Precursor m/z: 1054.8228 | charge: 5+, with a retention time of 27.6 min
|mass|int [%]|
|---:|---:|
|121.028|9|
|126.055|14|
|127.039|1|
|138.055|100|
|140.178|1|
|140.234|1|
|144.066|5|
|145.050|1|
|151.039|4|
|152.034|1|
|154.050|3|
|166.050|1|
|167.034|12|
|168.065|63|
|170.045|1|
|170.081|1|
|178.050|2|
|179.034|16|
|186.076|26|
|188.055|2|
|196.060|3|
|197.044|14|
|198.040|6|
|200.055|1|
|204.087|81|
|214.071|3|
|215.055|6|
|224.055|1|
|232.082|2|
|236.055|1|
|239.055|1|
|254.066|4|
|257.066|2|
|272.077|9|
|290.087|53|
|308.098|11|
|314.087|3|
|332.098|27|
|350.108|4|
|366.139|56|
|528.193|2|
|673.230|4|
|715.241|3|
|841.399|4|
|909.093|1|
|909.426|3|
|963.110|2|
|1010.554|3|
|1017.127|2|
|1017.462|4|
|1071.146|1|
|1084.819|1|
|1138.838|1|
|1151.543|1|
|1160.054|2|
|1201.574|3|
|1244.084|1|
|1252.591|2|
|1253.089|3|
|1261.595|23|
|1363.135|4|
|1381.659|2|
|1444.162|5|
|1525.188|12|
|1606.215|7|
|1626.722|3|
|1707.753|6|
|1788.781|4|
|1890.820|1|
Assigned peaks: none
Suggested sequence: unidentified

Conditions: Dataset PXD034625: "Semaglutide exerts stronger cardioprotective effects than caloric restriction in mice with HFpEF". The sample derives from Mus musculus. Proteins from plasma digested with trypsin, peptides fractionated offline (Dionex Ultimate 3000), separated by Easy-nLC 1200 and measured on Orbitrap Exploris 480 or Q Exactive HF; DDA library runs, DIA for samples. Recorded for this sample: material: blood plasma. The proteins had been digested by trypsin. Fragmentation: HCD.